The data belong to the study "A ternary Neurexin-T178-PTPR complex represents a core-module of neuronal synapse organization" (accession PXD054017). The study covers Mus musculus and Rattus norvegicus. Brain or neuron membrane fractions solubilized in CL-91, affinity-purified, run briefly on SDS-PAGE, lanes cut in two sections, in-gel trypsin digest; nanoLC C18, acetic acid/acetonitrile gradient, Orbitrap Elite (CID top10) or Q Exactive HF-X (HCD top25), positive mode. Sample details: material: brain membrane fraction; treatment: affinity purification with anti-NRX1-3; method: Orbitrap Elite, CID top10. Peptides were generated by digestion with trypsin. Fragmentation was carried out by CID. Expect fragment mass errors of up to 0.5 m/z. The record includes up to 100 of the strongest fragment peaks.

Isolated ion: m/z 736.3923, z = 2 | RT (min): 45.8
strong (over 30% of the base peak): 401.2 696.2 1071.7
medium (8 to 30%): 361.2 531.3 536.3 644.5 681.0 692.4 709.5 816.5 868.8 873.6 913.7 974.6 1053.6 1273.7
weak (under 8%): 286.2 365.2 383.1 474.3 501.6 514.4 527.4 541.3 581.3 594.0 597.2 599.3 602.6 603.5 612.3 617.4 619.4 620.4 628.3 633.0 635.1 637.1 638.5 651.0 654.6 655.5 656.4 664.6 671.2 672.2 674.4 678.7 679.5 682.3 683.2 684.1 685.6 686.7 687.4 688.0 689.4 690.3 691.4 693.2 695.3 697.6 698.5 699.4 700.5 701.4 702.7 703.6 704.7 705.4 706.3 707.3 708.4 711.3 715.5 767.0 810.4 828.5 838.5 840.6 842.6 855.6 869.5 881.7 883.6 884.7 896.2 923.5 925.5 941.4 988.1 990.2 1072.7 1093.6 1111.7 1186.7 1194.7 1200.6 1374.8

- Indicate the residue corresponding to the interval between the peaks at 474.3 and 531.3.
  The spacing of 57.0 matches glycine (G), whose residue mass is 57.0.

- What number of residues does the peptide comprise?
  Residue count: 15.

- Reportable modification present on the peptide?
  No, none to report.

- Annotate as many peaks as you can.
  y3 +SVR (361.2); y4 +I (474.3); y5 +G (531.3); y6 +L (644.5); y7 +A (715.5); y8 +T (816.5); y9 +G (873.6); y10 +T (974.6); y11 +P (1071.7); y11(2+) (536.3); y12 +D (1186.7); y13 +S (1273.7); y14 +T (1374.8); b3 +PTS (286.2); b4 +D (401.2); b6 +PT (599.3); b7 +G (656.4); b9 +TA (828.5); b10 +L (941.4); b12 +GI (1111.7); y9-18 (855.6); y11-18 (1053.6); b4-18 (383.1); b6-18 (581.3); b9-18 (810.4); b10-18 (923.5); b12-18 (1093.6); y11 isotope (1072.7)

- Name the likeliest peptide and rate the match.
  PTSDPTGTALGISVR, 99%

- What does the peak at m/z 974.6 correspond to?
  m/z 974.6 is due to y10, that is, the last 10 residues (TGTALGISVR), charge 1+.

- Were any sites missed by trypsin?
  No, none.